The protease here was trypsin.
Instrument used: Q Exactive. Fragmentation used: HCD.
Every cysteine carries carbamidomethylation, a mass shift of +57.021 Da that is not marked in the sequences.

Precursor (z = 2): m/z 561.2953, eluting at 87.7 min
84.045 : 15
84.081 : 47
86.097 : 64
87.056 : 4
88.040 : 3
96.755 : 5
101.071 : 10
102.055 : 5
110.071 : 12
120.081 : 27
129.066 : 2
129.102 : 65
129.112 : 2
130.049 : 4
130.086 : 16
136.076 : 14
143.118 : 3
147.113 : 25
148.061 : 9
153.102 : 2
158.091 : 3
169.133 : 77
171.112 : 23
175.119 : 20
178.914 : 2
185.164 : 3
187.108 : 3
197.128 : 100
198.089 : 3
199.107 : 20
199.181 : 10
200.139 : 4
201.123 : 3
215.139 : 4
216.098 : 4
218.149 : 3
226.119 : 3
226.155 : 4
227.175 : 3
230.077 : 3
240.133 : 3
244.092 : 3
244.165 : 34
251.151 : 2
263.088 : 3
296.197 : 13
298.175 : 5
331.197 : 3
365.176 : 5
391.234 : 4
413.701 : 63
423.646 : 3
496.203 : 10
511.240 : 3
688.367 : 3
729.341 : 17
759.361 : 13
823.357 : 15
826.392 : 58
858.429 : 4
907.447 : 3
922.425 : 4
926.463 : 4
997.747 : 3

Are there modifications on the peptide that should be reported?
No modifications to list.

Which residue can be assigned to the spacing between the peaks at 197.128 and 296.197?
Spacing 99.069 -> valine (V), residue mass 99.068.

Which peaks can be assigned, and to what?
imm(K-NH3) 84.081, imm(D) 88.040, y1-H2O 129.102, y1-NH3 130.086, y1 147.113, a2 169.133, b2 197.128, y2-H2O 226.155, y2 244.165, b3 296.197, y3 331.197, y7++ 365.176, internal PVPP 391.234, y8++ 413.701, internal PPDAD 496.203, y7 729.341, y8 826.392, y9-H2O 907.447

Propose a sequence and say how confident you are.
VPVPPDADSPK (secure, 99%)

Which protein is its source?
MHD domain-containing protein (TRIADDRAFT_50452, B3S1Q0, Trichoplax adhaerens), residues 314 to 324.

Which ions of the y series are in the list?
y1, y2, y3, y7 and y8.

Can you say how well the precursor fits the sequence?
The theoretical value, m/z 561.2955, yields a relative error of -0.3 ppm.

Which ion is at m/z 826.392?
m/z 826.392 is assigned as y8, that is, the last 8 residues (PPDADSPK), charge 1+.